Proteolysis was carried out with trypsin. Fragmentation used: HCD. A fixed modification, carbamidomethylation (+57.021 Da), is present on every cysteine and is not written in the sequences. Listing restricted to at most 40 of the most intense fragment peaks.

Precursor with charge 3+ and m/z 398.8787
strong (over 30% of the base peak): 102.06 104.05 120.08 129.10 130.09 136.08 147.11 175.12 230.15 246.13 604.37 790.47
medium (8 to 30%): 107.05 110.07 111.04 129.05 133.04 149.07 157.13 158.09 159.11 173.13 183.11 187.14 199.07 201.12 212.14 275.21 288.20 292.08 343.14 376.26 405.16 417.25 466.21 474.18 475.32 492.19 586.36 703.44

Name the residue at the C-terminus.
Lysine, K.

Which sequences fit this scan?
MCLSVEVTKK (99%)

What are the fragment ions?
102.06 (Imm-E); 104.05 (Imm-M); 129.10 (y1-H2O); 130.09 (y1-NH3); 133.04 (Imm-C(cam)); 147.11 (y1); 275.21 (y2); 292.08 (b2); 376.26 (y3); 405.16 (b3); 474.18 (b4-H2O); 475.32 (y4); 492.19 (b4); 586.36 (y5-H2O); 604.37 (y5); 703.44 (y6); 790.47 (y7)

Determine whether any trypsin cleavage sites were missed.
1: after K9.

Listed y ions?
y1, y2, y3, y4, y5, y6 and y7.

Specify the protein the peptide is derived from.
Dynein axonemal heavy chain 17 (DNAH17, Q9UFH2), residues 4350 to 4359.

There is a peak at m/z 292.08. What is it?
What appears at m/z 292.08 is b2, namely the first 2 residues (MC), charge 1+.